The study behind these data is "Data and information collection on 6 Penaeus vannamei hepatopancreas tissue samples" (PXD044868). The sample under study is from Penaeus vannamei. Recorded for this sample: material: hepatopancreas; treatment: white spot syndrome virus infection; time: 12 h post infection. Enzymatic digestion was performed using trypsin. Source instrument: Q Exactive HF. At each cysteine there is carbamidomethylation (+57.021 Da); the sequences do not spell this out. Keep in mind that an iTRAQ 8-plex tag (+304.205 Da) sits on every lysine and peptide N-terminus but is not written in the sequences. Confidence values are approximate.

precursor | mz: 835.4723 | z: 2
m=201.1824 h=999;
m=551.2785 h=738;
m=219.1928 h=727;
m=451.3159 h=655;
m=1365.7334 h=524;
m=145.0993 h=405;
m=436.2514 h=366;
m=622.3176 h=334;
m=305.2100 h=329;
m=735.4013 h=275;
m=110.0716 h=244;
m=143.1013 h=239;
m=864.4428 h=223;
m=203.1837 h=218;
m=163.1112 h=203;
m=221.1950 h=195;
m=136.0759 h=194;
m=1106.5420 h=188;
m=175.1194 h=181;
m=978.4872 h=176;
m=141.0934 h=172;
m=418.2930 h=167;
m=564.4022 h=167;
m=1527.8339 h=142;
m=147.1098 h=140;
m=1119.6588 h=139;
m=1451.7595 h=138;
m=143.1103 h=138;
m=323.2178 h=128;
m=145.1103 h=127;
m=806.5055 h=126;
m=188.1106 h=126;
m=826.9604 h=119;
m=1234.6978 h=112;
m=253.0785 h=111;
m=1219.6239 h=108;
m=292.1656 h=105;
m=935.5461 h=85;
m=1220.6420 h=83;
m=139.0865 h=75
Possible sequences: {"MDALENQLK": "very high"}
Precursor mass error: -1.8 ppm
Explained intensity: 42%
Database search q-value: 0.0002
Precursor neutral mass: 1668.930 Da
Residues whose order the peaks leave open: none
Peak assignments:
- 305.2100: tag ion
- 436.2514: b1
- 451.3159: y1
- 551.2785: b2
- 564.4022: y2
- 622.3176: b3
- 735.4013: b4
- 806.5055: y4
- 826.9604: parent-NH3++
- 864.4428: b5
- 935.5461: y5
- 978.4872: b6
- 1106.5420: b7
- 1119.6588: y7
- 1219.6239: b8
- 1234.6978: y8